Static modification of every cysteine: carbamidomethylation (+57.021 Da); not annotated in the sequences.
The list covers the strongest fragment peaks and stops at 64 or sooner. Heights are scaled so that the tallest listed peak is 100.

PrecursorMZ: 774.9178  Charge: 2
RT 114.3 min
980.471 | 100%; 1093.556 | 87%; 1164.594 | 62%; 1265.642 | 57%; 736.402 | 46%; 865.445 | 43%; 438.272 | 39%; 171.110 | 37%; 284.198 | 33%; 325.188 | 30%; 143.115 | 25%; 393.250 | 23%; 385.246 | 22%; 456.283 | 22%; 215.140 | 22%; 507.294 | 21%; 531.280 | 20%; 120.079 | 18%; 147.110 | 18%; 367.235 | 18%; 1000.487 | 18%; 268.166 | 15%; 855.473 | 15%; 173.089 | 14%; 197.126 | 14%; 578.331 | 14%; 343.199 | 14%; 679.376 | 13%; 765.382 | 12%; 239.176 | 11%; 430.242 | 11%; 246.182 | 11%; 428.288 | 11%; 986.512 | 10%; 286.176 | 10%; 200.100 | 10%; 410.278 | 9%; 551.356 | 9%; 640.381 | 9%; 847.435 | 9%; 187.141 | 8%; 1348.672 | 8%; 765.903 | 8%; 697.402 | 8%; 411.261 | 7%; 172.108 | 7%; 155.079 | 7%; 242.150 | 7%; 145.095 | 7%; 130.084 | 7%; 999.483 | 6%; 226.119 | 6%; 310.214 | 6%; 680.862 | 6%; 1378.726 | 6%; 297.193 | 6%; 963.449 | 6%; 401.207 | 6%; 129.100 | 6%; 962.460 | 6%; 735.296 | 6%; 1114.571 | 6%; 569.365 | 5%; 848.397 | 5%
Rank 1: GLLTALDEGTANFVK, 0.99
Modified residues: none
Monoisotopic mass: 1547.8195 Da
Explained intensity: 63%
Backbone bonds with an ion: 12 of 14
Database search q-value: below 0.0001
Stretches of unproven order: G1-L2, V14-K15
Explained peaks:
ion	m/z
internal LT	215.14
y_2	246.18
internal LTA-H2O	268.17
b_3	284.20
internal LTA	286.18
b_4-H2O	367.24
b_4	385.25
y_3	393.25
internal TALD	401.21
a_5	428.29
b_5-H2O	438.27
b_5	456.28
y_4	507.29
b_6-H2O	551.36
b_6	569.37
y_5	578.33
y_6	679.38
y_13-H2O++	680.86
y_7	736.40
y_8-H2O	847.44
y_8	865.45
y_9-H2O	962.46
y_9-NH3	963.45
y_9	980.47
y_10	1093.56
y_11	1164.59
y_12	1265.64
y_13	1378.73
Likely co-fragmented peptide: IVSWATAGVDPQIMGTGPIPASR/3 at m/z 775.41, with y_4 430.24, y_6 640.38, y_7 697.40, y_9 855.47, y_10 986.51

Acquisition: Protease used: trypsin. The instrument in this experiment was Q Exactive.